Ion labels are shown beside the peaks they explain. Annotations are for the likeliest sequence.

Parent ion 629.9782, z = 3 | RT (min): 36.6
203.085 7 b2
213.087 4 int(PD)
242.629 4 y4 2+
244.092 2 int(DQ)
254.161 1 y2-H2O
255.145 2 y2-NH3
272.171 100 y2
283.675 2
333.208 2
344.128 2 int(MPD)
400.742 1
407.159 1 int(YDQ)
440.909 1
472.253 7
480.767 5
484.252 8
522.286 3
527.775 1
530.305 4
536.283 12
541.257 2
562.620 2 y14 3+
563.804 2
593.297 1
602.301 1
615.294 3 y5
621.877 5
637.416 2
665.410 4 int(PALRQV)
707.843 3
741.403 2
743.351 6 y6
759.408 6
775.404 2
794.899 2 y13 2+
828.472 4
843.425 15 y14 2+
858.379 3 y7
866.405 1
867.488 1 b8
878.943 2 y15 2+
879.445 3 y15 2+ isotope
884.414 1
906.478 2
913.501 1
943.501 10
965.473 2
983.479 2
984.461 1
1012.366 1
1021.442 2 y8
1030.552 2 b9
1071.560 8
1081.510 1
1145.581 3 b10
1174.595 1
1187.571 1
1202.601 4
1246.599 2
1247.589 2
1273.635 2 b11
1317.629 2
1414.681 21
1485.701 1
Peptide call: MAPALRQVYDQMPDPR - 99%
Modified residues: none
Mass error: -0.2 ppm
Backbone bonds with an ion: 9 of 15
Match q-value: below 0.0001
Organism: Chaetomium thermophilum
Precursor neutral mass: 1886.913 Da
Stretches of unproven order: A4-V8, P13-D14, P15-R16

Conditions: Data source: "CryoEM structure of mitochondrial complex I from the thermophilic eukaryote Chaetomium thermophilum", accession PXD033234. Material from Thermochaetoides thermophila was analysed. Purified complex I reduced with TCEP, alkylated with IAA, digested on S-Trap, C18 desalted; nanoLC on 50 cm C18 column, 45 min gradient, Orbitrap Fusion Lumos data-dependent HCD. Experimental condition: material: purified mitochondrial complex I. Cleaved with trypsin. Measured on Orbitrap Fusion Lumos (HCD).